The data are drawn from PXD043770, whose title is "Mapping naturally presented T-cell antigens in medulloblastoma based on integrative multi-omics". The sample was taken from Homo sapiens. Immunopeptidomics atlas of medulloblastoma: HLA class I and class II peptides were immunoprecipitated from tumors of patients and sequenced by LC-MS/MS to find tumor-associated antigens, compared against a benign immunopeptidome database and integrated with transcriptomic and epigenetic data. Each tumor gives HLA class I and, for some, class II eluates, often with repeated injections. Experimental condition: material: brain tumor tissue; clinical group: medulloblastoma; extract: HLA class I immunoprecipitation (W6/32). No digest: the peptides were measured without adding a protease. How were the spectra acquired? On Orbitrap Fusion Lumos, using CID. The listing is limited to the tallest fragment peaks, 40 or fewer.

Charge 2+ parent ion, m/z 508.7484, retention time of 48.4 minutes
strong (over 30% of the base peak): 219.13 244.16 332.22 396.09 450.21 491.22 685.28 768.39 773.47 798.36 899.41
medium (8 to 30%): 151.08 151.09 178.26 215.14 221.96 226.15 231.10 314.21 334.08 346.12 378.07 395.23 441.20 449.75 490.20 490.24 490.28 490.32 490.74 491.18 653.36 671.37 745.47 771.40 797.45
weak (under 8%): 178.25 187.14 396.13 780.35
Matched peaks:
219.13,y2
231.10,b2
314.21,y3-H2O
332.22,y3
346.12,b3
653.36,y6-H2O
671.37,y6
685.28,b6
768.39,y7-H2O
780.35,b7-H2O
798.36,b7
899.41,b8
Ranking:
#1 TEDPNQLTV	almost certain, 99%
Mods: none; Precursor mass error: +0.0 ppm; Matched intensity: 38%; Bond coverage: 5 of 8; Source protein: Nuclear factor erythroid 2-related factor 2 (NFE2L2, Q16236); Protein's organism: Homo sapiens; Order not shown by the fragments: T1-E2, P4-Q6